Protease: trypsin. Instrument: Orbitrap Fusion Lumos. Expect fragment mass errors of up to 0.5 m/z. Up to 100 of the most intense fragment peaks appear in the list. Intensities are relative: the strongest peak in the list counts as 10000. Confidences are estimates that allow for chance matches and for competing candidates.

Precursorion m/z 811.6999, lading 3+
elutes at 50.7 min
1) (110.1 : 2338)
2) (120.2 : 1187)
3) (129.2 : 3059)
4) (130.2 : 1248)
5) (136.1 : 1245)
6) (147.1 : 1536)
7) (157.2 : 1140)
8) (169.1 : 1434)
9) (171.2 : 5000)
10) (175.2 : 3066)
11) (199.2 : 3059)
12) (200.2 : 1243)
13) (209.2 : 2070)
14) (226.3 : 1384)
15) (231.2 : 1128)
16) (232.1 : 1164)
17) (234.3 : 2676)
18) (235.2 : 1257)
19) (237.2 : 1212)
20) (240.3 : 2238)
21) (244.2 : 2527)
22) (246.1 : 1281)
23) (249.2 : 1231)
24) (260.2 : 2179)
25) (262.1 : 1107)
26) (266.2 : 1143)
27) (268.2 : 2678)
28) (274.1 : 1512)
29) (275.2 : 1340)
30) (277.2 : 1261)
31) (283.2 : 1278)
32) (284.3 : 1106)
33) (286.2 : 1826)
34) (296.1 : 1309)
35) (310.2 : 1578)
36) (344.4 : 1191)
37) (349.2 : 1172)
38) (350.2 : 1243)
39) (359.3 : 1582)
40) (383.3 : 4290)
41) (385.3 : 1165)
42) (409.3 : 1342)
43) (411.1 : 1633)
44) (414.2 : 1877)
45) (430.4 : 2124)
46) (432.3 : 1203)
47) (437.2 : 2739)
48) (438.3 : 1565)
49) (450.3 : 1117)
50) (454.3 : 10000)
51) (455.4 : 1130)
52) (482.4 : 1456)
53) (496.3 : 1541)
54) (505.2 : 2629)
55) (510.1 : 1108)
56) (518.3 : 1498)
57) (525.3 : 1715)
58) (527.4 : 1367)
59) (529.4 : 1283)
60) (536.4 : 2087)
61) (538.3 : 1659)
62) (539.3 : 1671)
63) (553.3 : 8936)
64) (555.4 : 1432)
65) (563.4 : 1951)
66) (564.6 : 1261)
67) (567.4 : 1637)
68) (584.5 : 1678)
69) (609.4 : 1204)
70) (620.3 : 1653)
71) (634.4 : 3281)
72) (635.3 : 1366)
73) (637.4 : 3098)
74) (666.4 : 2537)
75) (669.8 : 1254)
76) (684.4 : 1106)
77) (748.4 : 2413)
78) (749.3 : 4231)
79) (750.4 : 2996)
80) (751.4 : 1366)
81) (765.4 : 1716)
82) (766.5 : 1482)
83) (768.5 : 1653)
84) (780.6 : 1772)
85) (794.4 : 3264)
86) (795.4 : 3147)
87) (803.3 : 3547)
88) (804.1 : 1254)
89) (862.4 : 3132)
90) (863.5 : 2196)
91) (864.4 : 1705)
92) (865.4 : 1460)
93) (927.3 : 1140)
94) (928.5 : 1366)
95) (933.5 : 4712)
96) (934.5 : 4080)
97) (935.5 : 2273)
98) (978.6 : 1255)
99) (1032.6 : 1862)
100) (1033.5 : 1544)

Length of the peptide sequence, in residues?
Length: 21 residues.

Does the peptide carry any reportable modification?
Yes. On the peptide: oxidation on M10, oxidation on M11 and carbamidomethylation on C19.

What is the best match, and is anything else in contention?
VVEGDHQVNM[Oxidation]M[Oxidation]EVAIDEAC[Carbamidomethyl]VR (confident)

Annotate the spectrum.
y1	175.2
y4	505.2
y5	634.4
y6	749.3
y7	862.4
y8	933.5
y9	1032.6
b2	199.2
b4	385.3
b7	765.4
b7(2+)	383.3
b9	978.6
b10(2+)	563.4
y1-H2O	157.2
a2	171.2
imm H	110.1
y5 iso1	635.3
y7 iso1	863.5
y9 iso1	1033.5